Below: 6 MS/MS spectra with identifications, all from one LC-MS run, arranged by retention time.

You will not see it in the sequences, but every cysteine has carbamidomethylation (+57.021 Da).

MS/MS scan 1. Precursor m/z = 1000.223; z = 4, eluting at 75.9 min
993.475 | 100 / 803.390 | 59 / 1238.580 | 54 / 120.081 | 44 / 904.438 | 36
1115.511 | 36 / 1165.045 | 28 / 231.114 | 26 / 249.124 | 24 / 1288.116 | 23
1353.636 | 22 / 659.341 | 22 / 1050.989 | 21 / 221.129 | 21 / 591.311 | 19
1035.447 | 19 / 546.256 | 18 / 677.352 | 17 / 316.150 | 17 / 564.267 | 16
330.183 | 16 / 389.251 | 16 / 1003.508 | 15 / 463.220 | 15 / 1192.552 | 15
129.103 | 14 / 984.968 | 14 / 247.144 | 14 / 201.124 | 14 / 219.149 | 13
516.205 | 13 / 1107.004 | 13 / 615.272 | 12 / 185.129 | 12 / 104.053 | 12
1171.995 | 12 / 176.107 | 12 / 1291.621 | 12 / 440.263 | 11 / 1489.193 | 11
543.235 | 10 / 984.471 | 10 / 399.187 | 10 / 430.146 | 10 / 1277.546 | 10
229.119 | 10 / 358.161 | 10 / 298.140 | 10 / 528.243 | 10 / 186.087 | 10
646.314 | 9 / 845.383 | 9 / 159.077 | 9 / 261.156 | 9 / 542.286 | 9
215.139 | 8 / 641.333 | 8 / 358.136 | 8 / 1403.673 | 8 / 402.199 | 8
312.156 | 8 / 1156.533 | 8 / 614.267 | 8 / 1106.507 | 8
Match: FTVDTISAGQGDVMVFVEDPEGNKEEAQVTPDSDKNK via the M+1 peak
Estimated confidence: fairly high
Share of listed intensity explained: 81%; Taxon: Homo sapiens; Residues the ladder does not order: F1-T2, V3-D4, S7-Q10, G11-D12, P20-Q28, P31-D32, S33-D34, N36-K37
Peak annotations:
993.475 | 100 (y18^2+) / 803.390 | 59 (y7) / 1238.580 | 54 (y22^2+) / 120.081 | 44 (immonium F) / 904.438 | 36 (y8)
1115.511 | 36 (y20^2+) / 1165.045 | 28 (y21^2+) / 231.114 | 26 (b2-18) / 249.124 | 24 (b2) / 1288.116 | 23 (y23^2+)
1353.636 | 22 (y24^2+) / 659.341 | 22 (b6-18) / 1050.989 | 21 (y19^2+) / 221.129 | 21 (a2) / 591.311 | 19 (y5)
1035.447 | 19 (unassigned) / 546.256 | 18 (b5-18) / 677.352 | 17 (b6) / 316.150 | 17 (internal TVD) / 564.267 | 16 (b5)
330.183 | 16 (b3-18) / 389.251 | 16 (y3) / 1003.508 | 15 (y9) / 463.220 | 15 (b4) / 1192.552 | 15 (b12)
129.103 | 14 (y1-18) / 984.968 | 14 (y18-17^2+) / 247.144 | 14 (internal VF) / 201.124 | 14 (internal TV) / 219.149 | 13 (internal VF-28)
516.205 | 13 (unassigned) / 1107.004 | 13 (y20-17^2+) / 615.272 | 12 (unassigned) / 185.129 | 12 (unassigned) / 104.053 | 12 (immonium M)
1171.995 | 12 (unassigned) / 176.107 | 12 (unassigned) / 1291.621 | 12 (b13) / 440.263 | 11 (unassigned) / 1489.193 | 11 (y27^2+)
543.235 | 10 (unassigned) / 984.471 | 10 (y18-18^2+) / 399.187 | 10 (unassigned) / 430.146 | 10 (unassigned) / 1277.546 | 10 (unassigned)
229.119 | 10 (internal VE) / 358.161 | 10 (unassigned) / 298.140 | 10 (internal TVD-18) / 528.243 | 10 (unassigned) / 186.087 | 10 (internal GQ)
646.314 | 9 (unassigned) / 845.383 | 9 (unassigned) / 159.077 | 9 (internal SA) / 261.156 | 9 (y2) / 542.286 | 9 (unassigned)
215.139 | 8 (internal TI) / 641.333 | 8 (unassigned) / 358.136 | 8 (internal GQGD) / 1403.673 | 8 (unassigned) / 402.199 | 8 (y7^2+)
312.156 | 8 (unassigned) / 1156.533 | 8 (y21-17^2+) / 614.267 | 8 (unassigned) / 1106.507 | 8 (y20-18^2+)

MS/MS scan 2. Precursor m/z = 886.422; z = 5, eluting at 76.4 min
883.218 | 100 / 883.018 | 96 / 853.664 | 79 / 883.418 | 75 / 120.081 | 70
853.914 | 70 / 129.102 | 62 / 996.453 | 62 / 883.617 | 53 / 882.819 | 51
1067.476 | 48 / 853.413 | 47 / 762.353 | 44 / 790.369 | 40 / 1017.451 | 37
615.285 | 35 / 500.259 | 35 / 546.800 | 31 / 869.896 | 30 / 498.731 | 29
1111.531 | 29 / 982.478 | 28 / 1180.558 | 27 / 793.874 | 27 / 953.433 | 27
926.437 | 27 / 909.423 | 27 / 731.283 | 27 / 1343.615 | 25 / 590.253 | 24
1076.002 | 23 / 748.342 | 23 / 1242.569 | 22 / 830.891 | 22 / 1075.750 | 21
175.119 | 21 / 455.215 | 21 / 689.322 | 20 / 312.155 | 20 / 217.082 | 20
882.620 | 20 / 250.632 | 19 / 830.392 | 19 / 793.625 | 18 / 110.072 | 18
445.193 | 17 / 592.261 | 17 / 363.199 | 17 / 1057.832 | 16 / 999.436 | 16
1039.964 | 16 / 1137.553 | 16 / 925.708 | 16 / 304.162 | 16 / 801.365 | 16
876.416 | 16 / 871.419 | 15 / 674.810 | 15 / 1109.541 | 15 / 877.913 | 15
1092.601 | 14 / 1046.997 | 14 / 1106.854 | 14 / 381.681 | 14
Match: KDEENDSKAPPHELTEEEKQQILHSEEFLSFFDHSTR via the M+1 peak
Estimated confidence: fairly high
Share of listed intensity explained: 51%; Taxon: Homo sapiens; Residues the ladder does not order: K1-D6, S7-A9, P10-H12, E13-E18, K19-I22, S25-E27, S35-T36
Peak annotations:
883.218 | 100 (precursor-17^5+ 2nd isotope) / 883.018 | 96 (precursor-17^5+ isotope) / 853.664 | 79 (unassigned) / 883.418 | 75 (precursor-17^5+ 3rd isotope) / 120.081 | 70 (immonium F)
853.914 | 70 (unassigned) / 129.102 | 62 (unassigned) / 996.453 | 62 (y8) / 883.617 | 53 (unassigned) / 882.819 | 51 (precursor-17^5+)
1067.476 | 48 (unassigned) / 853.413 | 47 (unassigned) / 762.353 | 44 (y6) / 790.369 | 40 (unassigned) / 1017.451 | 37 (b9)
615.285 | 35 (y5) / 500.259 | 35 (y4) / 546.800 | 31 (unassigned) / 869.896 | 30 (y14^2+) / 498.731 | 29 (y8^2+)
1111.531 | 29 (unassigned) / 982.478 | 28 (unassigned) / 1180.558 | 27 (unassigned) / 793.874 | 27 (unassigned) / 953.433 | 27 (unassigned)
926.437 | 27 (y15^2+) / 909.423 | 27 (y7) / 731.283 | 27 (b6) / 1343.615 | 25 (unassigned) / 590.253 | 24 (unassigned)
1076.002 | 23 (unassigned) / 748.342 | 23 (unassigned) / 1242.569 | 22 (unassigned) / 830.891 | 22 (unassigned) / 1075.750 | 21 (unassigned)
175.119 | 21 (y1) / 455.215 | 21 (y7^2+) / 689.322 | 20 (unassigned) / 312.155 | 20 (unassigned) / 217.082 | 20 (unassigned)
882.620 | 20 (precursor-18^5+) / 250.632 | 19 (y4^2+) / 830.392 | 19 (unassigned) / 793.625 | 18 (unassigned) / 110.072 | 18 (immonium H)
445.193 | 17 (unassigned) / 592.261 | 17 (unassigned) / 363.199 | 17 (y3) / 1057.832 | 16 (b27^3+) / 999.436 | 16 (b9-18)
1039.964 | 16 (b18^2+) / 1137.553 | 16 (y28^3+) / 925.708 | 16 (unassigned) / 304.162 | 16 (unassigned) / 801.365 | 16 (y13^2+)
876.416 | 16 (unassigned) / 871.419 | 15 (unassigned) / 674.810 | 15 (b12^2+) / 1109.541 | 15 (y9) / 877.913 | 15 (unassigned)
1092.601 | 14 (unassigned) / 1046.997 | 14 (unassigned) / 1106.854 | 14 (b28^3+) / 381.681 | 14 (y6^2+)

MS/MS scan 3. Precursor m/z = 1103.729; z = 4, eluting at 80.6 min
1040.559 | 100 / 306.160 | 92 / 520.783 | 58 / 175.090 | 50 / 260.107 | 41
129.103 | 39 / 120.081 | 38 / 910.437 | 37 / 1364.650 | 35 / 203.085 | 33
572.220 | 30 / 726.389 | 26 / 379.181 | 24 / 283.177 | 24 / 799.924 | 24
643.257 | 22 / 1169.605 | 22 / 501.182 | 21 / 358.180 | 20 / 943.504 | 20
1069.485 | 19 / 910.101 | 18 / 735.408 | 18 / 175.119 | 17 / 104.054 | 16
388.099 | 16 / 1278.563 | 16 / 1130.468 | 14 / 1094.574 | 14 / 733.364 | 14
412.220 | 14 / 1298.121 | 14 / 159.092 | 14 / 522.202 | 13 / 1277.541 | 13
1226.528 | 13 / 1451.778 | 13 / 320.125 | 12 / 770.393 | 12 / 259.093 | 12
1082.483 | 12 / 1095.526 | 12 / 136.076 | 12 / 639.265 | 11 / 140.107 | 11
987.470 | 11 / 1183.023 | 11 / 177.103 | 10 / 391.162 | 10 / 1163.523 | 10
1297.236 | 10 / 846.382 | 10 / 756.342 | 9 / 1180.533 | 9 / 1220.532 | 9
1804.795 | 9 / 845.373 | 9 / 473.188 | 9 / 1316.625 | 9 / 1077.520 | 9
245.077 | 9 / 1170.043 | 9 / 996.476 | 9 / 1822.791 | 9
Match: MAGFDGSAWDEEEEEPPDHQYYNDFPGKEPPLGGVVDMR via the M+1 peak
Estimated confidence: fairly high
Share of listed intensity explained: 65%; Taxon: Homo sapiens; Residues the ladder does not order: M1-A2, F4-D5, G6-W9, D10-E15, P16-Q20, Y21-D24, P26-K28, P31-L32, G33-D37
Peak annotations:
1040.559 | 100 (y10) / 306.160 | 92 (y2) / 520.783 | 58 (y10^2+) / 175.090 | 50 (a2) / 260.107 | 41 (b3)
129.103 | 39 (unassigned) / 120.081 | 38 (immonium F) / 910.437 | 37 (y24^3+ isotope) / 1364.650 | 35 (y24^2+) / 203.085 | 33 (b2)
572.220 | 30 (unassigned) / 726.389 | 26 (y14^2+) / 379.181 | 24 (unassigned) / 283.177 | 24 (internal PGK) / 799.924 | 24 (y15^2+)
643.257 | 22 (unassigned) / 1169.605 | 22 (y11) / 501.182 | 21 (unassigned) / 358.180 | 20 (y7-18^2+) / 943.504 | 20 (y9)
1069.485 | 19 (unassigned) / 910.101 | 18 (y24^3+) / 735.408 | 18 (unassigned) / 175.119 | 17 (y1) / 104.054 | 16 (immonium M)
388.099 | 16 (unassigned) / 1278.563 | 16 (unassigned) / 1130.468 | 14 (unassigned) / 1094.574 | 14 (unassigned) / 733.364 | 14 (y7)
412.220 | 14 (internal PGKE) / 1298.121 | 14 (unassigned) / 159.092 | 14 (immonium W) / 522.202 | 13 (b5) / 1277.541 | 13 (unassigned)
1226.528 | 13 (unassigned) / 1451.778 | 13 (y14) / 320.125 | 12 (internal GFD) / 770.393 | 12 (unassigned) / 259.093 | 12 (internal EE)
1082.483 | 12 (unassigned) / 1095.526 | 12 (unassigned) / 136.076 | 12 (immonium Y) / 639.265 | 11 (unassigned) / 140.107 | 11 (unassigned)
987.470 | 11 (y18-17^2+) / 1183.023 | 11 (unassigned) / 177.103 | 10 (unassigned) / 391.162 | 10 (internal AGFD) / 1163.523 | 10 (y30^3+)
1297.236 | 10 (y34^3+) / 846.382 | 10 (unassigned) / 756.342 | 9 (unassigned) / 1180.533 | 9 (unassigned) / 1220.532 | 9 (unassigned)
1804.795 | 9 (unassigned) / 845.373 | 9 (unassigned) / 473.188 | 9 (unassigned) / 1316.625 | 9 (unassigned) / 1077.520 | 9 (y19^2+)
245.077 | 9 (internal DE) / 1170.043 | 9 (unassigned) / 996.476 | 9 (unassigned) / 1822.791 | 9 (unassigned)

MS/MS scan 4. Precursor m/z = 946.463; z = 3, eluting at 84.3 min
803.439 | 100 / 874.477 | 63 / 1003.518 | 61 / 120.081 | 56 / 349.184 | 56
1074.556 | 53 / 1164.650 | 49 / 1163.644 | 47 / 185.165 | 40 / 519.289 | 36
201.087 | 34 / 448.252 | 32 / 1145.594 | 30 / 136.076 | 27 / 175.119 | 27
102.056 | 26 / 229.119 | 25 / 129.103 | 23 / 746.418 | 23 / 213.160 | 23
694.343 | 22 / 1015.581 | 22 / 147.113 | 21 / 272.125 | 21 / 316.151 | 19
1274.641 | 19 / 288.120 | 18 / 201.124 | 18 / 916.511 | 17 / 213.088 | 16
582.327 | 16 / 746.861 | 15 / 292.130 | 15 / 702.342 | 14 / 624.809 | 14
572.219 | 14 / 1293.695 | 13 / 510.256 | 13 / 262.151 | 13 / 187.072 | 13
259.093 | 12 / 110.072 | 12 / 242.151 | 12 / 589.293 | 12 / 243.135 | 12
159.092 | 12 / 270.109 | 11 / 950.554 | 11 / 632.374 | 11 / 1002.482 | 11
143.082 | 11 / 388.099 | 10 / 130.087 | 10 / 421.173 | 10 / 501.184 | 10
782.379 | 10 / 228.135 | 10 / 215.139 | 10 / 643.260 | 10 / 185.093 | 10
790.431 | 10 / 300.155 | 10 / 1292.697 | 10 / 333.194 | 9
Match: LDSPPPSPITEASEAAEAAEAGNLAVSSR
Estimated confidence: high
Share of listed intensity explained: 55%; Taxon: Homo sapiens; Residues the ladder does not order: L1-D2, P6-S7, P8-A16
Peak annotations:
803.439 | 100 (y8) / 874.477 | 63 (y9) / 1003.518 | 61 (y10) / 120.081 | 56 (unassigned) / 349.184 | 56 (y3)
1074.556 | 53 (y11) / 1164.650 | 49 (unassigned) / 1163.644 | 47 (unassigned) / 185.165 | 40 (unassigned) / 519.289 | 36 (y5)
201.087 | 34 (internal EA) / 448.252 | 32 (y4) / 1145.594 | 30 (y12) / 136.076 | 27 (unassigned) / 175.119 | 27 (y1)
102.056 | 26 (immonium E) / 229.119 | 25 (b2) / 129.103 | 23 (unassigned) / 746.418 | 23 (y7) / 213.160 | 23 (unassigned)
694.343 | 22 (b7) / 1015.581 | 22 (unassigned) / 147.113 | 21 (unassigned) / 272.125 | 21 (internal EAA) / 316.151 | 19 (b3)
1274.641 | 19 (y13) / 288.120 | 18 (internal EAS) / 201.124 | 18 (a2) / 916.511 | 17 (unassigned) / 213.088 | 16 (unassigned)
582.327 | 16 (unassigned) / 746.861 | 15 (unassigned) / 292.130 | 15 (unassigned) / 702.342 | 14 (unassigned) / 624.809 | 14 (unassigned)
572.219 | 14 (unassigned) / 1293.695 | 13 (unassigned) / 510.256 | 13 (b5) / 262.151 | 13 (y2) / 187.072 | 13 (unassigned)
259.093 | 12 (unassigned) / 110.072 | 12 (unassigned) / 242.151 | 12 (unassigned) / 589.293 | 12 (b6-18) / 243.135 | 12 (unassigned)
159.092 | 12 (unassigned) / 270.109 | 11 (internal EAS-18) / 950.554 | 11 (unassigned) / 632.374 | 11 (y6) / 1002.482 | 11 (unassigned)
143.082 | 11 (internal AA) / 388.099 | 10 (unassigned) / 130.087 | 10 (unassigned) / 421.173 | 10 (unassigned) / 501.184 | 10 (unassigned)
782.379 | 10 (unassigned) / 228.135 | 10 (internal NL) / 215.139 | 10 (internal IT) / 643.260 | 10 (unassigned) / 185.093 | 10 (internal SP)
790.431 | 10 (unassigned) / 300.155 | 10 (unassigned) / 1292.697 | 10 (unassigned) / 333.194 | 9 (unassigned)

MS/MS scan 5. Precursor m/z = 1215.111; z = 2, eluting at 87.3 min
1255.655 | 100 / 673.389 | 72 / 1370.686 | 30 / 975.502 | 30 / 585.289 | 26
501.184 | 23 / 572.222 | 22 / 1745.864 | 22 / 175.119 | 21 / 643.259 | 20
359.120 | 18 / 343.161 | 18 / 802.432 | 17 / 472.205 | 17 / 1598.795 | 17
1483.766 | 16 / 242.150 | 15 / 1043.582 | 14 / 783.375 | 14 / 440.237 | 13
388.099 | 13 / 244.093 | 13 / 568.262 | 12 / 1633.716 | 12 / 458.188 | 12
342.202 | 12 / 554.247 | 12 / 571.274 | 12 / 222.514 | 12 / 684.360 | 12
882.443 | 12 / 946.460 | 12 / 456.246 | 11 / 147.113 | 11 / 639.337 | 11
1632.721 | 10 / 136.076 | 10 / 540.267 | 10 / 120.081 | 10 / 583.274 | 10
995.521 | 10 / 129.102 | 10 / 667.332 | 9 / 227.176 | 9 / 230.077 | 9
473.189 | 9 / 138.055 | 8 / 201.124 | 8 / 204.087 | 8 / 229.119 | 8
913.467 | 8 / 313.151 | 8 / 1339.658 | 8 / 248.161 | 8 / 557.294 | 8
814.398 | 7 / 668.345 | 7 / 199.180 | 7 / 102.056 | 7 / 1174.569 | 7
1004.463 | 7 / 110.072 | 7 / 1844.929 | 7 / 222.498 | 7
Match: LLDNEVFDLDPDLQEPSQITK
Estimated confidence: high
Share of listed intensity explained: 65%; Taxon: Homo sapiens; Residues the ladder does not order: P11-D12, L13-Q14, P16-I19
Peak annotations:
1255.655 | 100 (y11) / 673.389 | 72 (y6) / 1370.686 | 30 (y12) / 975.502 | 30 (unassigned) / 585.289 | 26 (b5)
501.184 | 23 (unassigned) / 572.222 | 22 (unassigned) / 1745.864 | 22 (y15) / 175.119 | 21 (unassigned) / 643.259 | 20 (unassigned)
359.120 | 18 (internal DNE) / 343.161 | 18 (internal LDN) / 802.432 | 17 (y7) / 472.205 | 17 (internal LDNE) / 1598.795 | 17 (y14)
1483.766 | 16 (y13) / 242.150 | 15 (internal LQ) / 1043.582 | 14 (y9) / 783.375 | 14 (unassigned) / 440.237 | 13 (unassigned)
388.099 | 13 (unassigned) / 244.093 | 13 (internal NE) / 568.262 | 12 (b5-17) / 1633.716 | 12 (unassigned) / 458.188 | 12 (internal DNEV)
342.202 | 12 (b3) / 554.247 | 12 (unassigned) / 571.274 | 12 (unassigned) / 222.514 | 12 (unassigned) / 684.360 | 12 (b6)
882.443 | 12 (unassigned) / 946.460 | 12 (b8) / 456.246 | 11 (b4) / 147.113 | 11 (y1) / 639.337 | 11 (unassigned)
1632.721 | 10 (unassigned) / 136.076 | 10 (unassigned) / 540.267 | 10 (unassigned) / 120.081 | 10 (immonium F) / 583.274 | 10 (internal PDLQE)
995.521 | 10 (unassigned) / 129.102 | 10 (y1-18) / 667.332 | 9 (b6-17) / 227.176 | 9 (b2) / 230.077 | 9 (internal DN)
473.189 | 9 (unassigned) / 138.055 | 8 (unassigned) / 201.124 | 8 (internal LD-28) / 204.087 | 8 (unassigned) / 229.119 | 8 (internal LD)
913.467 | 8 (y8-17) / 313.151 | 8 (internal PSQ) / 1339.658 | 8 (unassigned) / 248.161 | 8 (y2) / 557.294 | 8 (a5)
814.398 | 7 (b7-17) / 668.345 | 7 (unassigned) / 199.180 | 7 (a2) / 102.056 | 7 (immonium E) / 1174.569 | 7 (b10)
1004.463 | 7 (unassigned) / 110.072 | 7 (unassigned) / 1844.929 | 7 (y16) / 222.498 | 7 (unassigned)

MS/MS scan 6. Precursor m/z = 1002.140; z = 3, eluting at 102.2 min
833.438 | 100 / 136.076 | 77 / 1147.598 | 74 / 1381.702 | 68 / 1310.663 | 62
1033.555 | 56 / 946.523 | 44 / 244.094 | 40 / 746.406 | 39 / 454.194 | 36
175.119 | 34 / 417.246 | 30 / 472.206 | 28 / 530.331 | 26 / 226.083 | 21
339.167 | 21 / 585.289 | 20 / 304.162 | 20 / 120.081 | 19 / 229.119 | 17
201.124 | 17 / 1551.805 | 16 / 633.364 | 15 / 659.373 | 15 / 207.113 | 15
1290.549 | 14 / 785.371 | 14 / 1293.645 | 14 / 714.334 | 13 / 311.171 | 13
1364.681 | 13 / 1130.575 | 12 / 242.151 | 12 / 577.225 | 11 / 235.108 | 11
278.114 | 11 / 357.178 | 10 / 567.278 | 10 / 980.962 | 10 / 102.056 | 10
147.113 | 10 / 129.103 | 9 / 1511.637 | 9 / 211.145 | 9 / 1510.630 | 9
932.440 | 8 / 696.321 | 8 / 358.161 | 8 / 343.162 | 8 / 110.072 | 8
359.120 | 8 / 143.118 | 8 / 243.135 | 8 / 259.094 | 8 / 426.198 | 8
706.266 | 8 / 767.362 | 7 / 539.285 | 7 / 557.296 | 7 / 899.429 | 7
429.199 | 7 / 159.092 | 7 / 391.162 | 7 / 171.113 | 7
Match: ENIDIEAFDNEYGIAYNSLSSEILER
Estimated confidence: high
Share of listed intensity explained: 89%; Taxon: Homo sapiens; Residues the ladder does not order: E1-N2, D9-E11
Peak annotations:
833.438 | 100 (y7) / 136.076 | 77 (immonium Y) / 1147.598 | 74 (y10) / 1381.702 | 68 (y12) / 1310.663 | 62 (y11)
1033.555 | 56 (y9) / 946.523 | 44 (y8) / 244.094 | 40 (b2) / 746.406 | 39 (y6) / 454.194 | 36 (b4-18)
175.119 | 34 (y1) / 417.246 | 30 (y3) / 472.206 | 28 (b4) / 530.331 | 26 (y4) / 226.083 | 21 (b2-18)
339.167 | 21 (b3-18) / 585.289 | 20 (b5) / 304.162 | 20 (y2) / 120.081 | 19 (immonium F) / 229.119 | 17 (internal ID)
201.124 | 17 (internal SL) / 1551.805 | 16 (y14) / 633.364 | 15 (unassigned) / 659.373 | 15 (y5) / 207.113 | 15 (internal AY-28)
1290.549 | 14 (b11) / 785.371 | 14 (b7) / 1293.645 | 14 (y11-17) / 714.334 | 13 (b6) / 311.171 | 13 (unassigned)
1364.681 | 13 (y12-17) / 1130.575 | 12 (y10-17) / 242.151 | 12 (internal GIA) / 577.225 | 11 (unassigned) / 235.108 | 11 (internal AY)
278.114 | 11 (internal YN) / 357.178 | 10 (b3) / 567.278 | 10 (b5-18) / 980.962 | 10 (unassigned) / 102.056 | 10 (a1)
147.113 | 10 (unassigned) / 129.103 | 9 (unassigned) / 1511.637 | 9 (b13 isotope) / 211.145 | 9 (unassigned) / 1510.630 | 9 (b13)
932.440 | 8 (b8) / 696.321 | 8 (b6-18) / 358.161 | 8 (internal DIE) / 343.162 | 8 (internal NID) / 110.072 | 8 (unassigned)
359.120 | 8 (internal DNE) / 143.118 | 8 (internal GI-28) / 243.135 | 8 (internal IE) / 259.094 | 8 (unassigned) / 426.198 | 8 (unassigned)
706.266 | 8 (unassigned) / 767.362 | 7 (b7-18) / 539.285 | 7 (unassigned) / 557.296 | 7 (a5) / 899.429 | 7 (unassigned)
429.199 | 7 (internal DIEA) / 159.092 | 7 (unassigned) / 391.162 | 7 (unassigned) / 171.113 | 7 (internal GI)

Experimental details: Organism of origin: Homo sapiens. Cleaved with trypsin. Frag. method: HCD.